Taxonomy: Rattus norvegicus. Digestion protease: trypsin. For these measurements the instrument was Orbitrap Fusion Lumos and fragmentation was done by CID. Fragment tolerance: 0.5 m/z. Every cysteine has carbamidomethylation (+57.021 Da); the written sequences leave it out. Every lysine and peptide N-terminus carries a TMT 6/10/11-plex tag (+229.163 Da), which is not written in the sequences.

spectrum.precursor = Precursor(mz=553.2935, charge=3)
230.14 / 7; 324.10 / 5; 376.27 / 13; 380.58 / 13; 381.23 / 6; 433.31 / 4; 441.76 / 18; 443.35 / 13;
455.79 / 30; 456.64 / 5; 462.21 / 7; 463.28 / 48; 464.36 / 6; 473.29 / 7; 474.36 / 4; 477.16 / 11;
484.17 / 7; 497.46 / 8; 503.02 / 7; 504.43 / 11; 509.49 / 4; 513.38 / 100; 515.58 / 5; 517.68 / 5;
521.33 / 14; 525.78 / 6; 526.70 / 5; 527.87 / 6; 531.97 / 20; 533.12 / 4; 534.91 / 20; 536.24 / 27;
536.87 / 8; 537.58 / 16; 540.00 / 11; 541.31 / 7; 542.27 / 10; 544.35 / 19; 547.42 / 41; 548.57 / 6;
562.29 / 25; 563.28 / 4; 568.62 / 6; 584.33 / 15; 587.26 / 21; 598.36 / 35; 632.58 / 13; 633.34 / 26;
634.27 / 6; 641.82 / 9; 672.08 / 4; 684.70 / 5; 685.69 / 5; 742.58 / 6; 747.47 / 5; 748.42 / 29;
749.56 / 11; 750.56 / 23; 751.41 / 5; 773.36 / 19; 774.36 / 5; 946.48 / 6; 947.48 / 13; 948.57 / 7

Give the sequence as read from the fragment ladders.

The precursor at m/z 553.2935 with charge 3+ has a neutral mass of 1656.859 Da.

y series, reading in from the C-terminus, initial value water plus a proton (19.018):
y1 376.27: +357.25 = K(+229.16)
y2 463.28: +87.01 = S
y3 562.29: +99.01 = V
y4 633.34: +71.05 = A
y5 748.42: +115.08 = D
Delta (MH+ - last y): 909.45 = a gap, left open

With a proton (1.007) as the starting point, the b ladder from the N-terminus reads:
b? 587.26: +586.25 = perhaps K(+229.16), after taking off the terminal +229.16
b? 773.36: +186.10 = W

The complement of y 748.42 lies 137.09 from b 773.36: H

Result: <gap 586.25>WHDAVSK, incomplete where a mass is shown.

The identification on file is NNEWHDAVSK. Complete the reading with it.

- [TMT6plex]-NNE: calculated 586.291, observed 586.25
Total: 1656.863 Da calculated, 1656.859 Da from the precursor.

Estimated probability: 99%
Peak annotations: {"y1": 376.27, "y6(2+)": 443.35, "b5(2+)": 455.79, "y2": 463.28, "y2+i": 464.36, "b6-H2O(2+)": 504.43, "b6(2+)": 513.38, "y7(2+)": 536.24, "y3-H2O": 544.35, "p-H2O(3+)": 547.42, "y3": 562.29, "y3+i": 563.28, "b3": 587.26, "b8(2+)": 598.36, "y4": 633.34, "y4+i": 634.27, "b9(2+)": 641.82, "y5": 748.42, "y5+i": 749.56, "b4": 773.36, "b4+i": 774.36}